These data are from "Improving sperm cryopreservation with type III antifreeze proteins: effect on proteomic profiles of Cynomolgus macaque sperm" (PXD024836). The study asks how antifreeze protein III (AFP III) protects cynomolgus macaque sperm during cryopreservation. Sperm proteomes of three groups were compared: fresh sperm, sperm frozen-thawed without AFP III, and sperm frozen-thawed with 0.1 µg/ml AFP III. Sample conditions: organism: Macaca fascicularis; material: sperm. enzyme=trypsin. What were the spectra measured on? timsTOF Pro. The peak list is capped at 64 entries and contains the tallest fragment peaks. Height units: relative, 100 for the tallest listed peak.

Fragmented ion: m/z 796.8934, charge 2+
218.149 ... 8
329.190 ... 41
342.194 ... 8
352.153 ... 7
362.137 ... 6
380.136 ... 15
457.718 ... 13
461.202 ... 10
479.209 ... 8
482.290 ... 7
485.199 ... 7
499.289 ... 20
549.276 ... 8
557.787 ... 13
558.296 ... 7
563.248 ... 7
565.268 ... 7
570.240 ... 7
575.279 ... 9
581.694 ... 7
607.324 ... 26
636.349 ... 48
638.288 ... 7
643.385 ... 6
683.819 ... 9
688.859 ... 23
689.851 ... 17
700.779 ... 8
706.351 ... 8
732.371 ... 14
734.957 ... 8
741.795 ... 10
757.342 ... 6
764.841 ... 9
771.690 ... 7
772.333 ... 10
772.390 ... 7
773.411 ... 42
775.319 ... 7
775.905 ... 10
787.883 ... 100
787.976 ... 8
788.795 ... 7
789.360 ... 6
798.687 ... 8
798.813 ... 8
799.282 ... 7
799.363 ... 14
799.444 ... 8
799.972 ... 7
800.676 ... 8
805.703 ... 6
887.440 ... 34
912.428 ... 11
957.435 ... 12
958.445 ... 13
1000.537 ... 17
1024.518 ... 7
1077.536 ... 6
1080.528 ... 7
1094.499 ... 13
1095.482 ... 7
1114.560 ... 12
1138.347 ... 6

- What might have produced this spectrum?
  ESYVNLNHHGLGPR
Conf.: 0.99

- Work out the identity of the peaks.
  329.190 (y3 +GPR), 499.289 (y5 +GL), 636.349 (y6 +H), 773.411 (y7 +H), 887.440 (y8 +N), 1000.537 (y9 +L), 1114.560 (y10 +N), 557.787 (y10^2+), 607.324 (y11^2+ +V), 688.859 (y12^2+ +Y), 732.371 (y13^2+ +S), 380.136 (b3 +ESY), 479.209 (b4 +V), 957.435 (b8), 1094.499 (b9 +H), 549.276 (y10-17^2+), 362.137 (b3-18), 461.202 (b4-18), 352.153 (a3), 787.883 (precursor-18^2+), 958.445 (b8 13C)

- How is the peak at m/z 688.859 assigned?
  The peak at m/z 688.859 is y12^2+: the last 12 residues (YVNLNHHGLGPR), charge 2+.

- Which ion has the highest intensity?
  m/z 787.883 is due to precursor-18^2+, that is, the whole peptide after loss of water.

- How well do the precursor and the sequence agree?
  With a calculated m/z of 796.9000, the error comes to -8.3 ppm.

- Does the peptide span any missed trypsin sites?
  Zero.